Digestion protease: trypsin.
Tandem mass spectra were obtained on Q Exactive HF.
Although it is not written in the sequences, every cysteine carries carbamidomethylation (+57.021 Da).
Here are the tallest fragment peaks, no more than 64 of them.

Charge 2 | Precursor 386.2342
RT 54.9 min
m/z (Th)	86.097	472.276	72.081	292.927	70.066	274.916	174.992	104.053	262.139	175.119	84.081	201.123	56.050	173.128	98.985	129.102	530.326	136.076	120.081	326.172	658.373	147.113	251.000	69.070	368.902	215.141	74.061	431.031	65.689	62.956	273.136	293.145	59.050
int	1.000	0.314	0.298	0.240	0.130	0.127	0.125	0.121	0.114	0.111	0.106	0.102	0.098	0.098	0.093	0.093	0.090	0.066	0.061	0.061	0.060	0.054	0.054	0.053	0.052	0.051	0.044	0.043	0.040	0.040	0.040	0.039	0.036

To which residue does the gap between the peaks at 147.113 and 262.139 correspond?
The gap is 115.026, which matches aspartate (D), residue mass 115.027.

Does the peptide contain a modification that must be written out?
No reportable modification.

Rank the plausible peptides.
#1 ISVPLDK - confident

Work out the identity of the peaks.
y1 147.113 | y2 262.139 | y4 472.276 | y6 658.373 | b2 201.123 | y1-H2O 129.102 | a2 173.128 | PLD internal 326.172 | imm. P 70.066 | imm. V 72.081 | imm. K-NH3 84.081 | imm. L/I 86.097

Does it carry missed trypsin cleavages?
No.

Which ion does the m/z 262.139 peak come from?
The ion at m/z 262.139 is y2, corresponding to the last 2 residues (DK), charge 1+.

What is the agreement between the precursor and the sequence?
Calculation gives m/z 386.2342, hence an error of +0.1 ppm.